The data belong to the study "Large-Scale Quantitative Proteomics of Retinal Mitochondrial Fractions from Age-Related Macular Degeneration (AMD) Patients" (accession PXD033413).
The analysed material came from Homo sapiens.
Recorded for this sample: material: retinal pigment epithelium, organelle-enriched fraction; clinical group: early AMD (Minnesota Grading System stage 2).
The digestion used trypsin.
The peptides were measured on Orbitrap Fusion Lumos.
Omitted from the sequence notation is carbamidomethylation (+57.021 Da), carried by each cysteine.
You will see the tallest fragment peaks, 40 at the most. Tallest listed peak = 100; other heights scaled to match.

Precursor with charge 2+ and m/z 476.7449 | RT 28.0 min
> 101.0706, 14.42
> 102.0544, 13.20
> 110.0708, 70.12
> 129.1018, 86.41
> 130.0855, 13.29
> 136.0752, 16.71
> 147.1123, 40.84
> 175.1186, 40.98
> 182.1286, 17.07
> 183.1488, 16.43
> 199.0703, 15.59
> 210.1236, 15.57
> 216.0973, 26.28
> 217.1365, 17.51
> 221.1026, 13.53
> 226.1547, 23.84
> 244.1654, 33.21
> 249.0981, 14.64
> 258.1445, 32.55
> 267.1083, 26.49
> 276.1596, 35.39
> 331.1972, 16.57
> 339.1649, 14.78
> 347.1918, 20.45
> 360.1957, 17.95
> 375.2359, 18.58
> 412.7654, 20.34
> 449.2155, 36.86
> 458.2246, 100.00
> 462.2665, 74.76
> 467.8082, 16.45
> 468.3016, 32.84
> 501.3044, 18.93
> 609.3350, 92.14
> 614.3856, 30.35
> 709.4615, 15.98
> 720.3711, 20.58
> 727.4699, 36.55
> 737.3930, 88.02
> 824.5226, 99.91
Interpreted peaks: [(101.0706, "imm Q"), (175.1186, "y1"), (199.0703, "b2-NH3"), (216.0973, "b2"), (360.1957, "y6-H2O 2+"), (375.2359, "y3"), (462.2665, "y4"), (609.3350, "y5"), (720.3711, "y6-NH3"), (737.3930, "y6")]
Putative peptide: TNQFSVTR (very strong)
PTMs: none; Error: -2.3 ppm; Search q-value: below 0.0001; Organism: Homo sapiens; Stretches of unproven order: T1-N2, V6-T7